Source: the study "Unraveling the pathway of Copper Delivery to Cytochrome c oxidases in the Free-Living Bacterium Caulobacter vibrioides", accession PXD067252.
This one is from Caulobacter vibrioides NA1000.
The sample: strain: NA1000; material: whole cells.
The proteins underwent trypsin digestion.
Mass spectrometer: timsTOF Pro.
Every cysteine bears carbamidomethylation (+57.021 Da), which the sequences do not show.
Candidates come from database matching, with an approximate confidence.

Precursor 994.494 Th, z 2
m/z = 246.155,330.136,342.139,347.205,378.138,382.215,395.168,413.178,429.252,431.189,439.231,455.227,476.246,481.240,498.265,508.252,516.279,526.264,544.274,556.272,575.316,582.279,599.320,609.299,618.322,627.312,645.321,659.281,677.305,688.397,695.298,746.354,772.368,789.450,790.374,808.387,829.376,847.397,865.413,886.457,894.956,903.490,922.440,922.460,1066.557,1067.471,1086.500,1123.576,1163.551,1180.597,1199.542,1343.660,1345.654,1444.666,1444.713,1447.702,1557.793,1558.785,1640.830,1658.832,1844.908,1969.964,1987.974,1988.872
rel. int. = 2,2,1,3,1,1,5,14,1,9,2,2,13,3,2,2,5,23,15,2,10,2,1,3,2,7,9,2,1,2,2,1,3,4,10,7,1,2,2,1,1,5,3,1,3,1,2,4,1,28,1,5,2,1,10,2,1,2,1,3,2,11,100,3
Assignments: [(246.155, "y2"), (330.136, "b5"), (347.205, "y3"), (413.178, "b6-H2O"), (431.189, "b6"), (476.246, "y4"), (516.279, "a7"), (526.264, "b7-H2O"), (544.274, "b7"), (575.316, "y5"), (627.312, "b8-H2O"), (645.321, "b8"), (688.397, "y6"), (789.450, "y7"), (790.374, "b9-H2O"), (808.387, "b9"), (847.397, "b10-H2O"), (865.413, "b10"), (886.457, "y8-NH3"), (903.490, "y8"), (922.440, "b11"), (922.460, "y18^2+"), (1066.557, "y9"), (1067.471, "b12-H2O"), (1123.576, "y10"), (1180.597, "y11"), (1199.542, "b13"), (1343.660, "y12"), (1444.713, "y13"), (1557.793, "y14"), (1558.785, "y14 isotope"), (1640.830, "y15-H2O"), (1658.832, "y15"), (1987.974, "precursor")]
Shortlist:
  SGGGATITYGGYNTLVETAR [99%]
Molecular formula: C85H134N24O31
Theoretical neutral mass: 1986.9647 Da
Backbone bonds with an ion: 15 of 19
From protein: TonB-dependent outer membrane receptor (CCNA_01738, A0A0H3C848)
Species: Caulobacter vibrioides
Precursor neutral mass: 1986.973 Da
Order taken from the database: S1-G2, G3-A5, A19-R20